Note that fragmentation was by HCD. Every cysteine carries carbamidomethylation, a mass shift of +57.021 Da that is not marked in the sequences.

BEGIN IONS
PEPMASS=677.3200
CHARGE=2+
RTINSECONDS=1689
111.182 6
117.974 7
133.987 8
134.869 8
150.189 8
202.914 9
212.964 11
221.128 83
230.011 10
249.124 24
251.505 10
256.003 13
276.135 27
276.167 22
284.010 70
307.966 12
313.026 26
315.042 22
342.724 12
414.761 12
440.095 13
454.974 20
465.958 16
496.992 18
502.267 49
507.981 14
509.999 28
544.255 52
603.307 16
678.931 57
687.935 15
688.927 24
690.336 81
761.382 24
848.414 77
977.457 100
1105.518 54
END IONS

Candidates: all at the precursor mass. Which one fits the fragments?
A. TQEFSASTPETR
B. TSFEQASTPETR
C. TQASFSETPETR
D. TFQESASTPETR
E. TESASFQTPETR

Best fit: D

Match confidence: 99%
Assignments: 276.167 is y2, 502.267 is y4, 603.307 is y5, 761.382 is y7, 848.414 is y8, 977.457 is y9, 1105.518 is y10, 249.124 is b2, 544.255 is y10-H2O²⁺, 221.128 is a2, 276.135 is internal FQ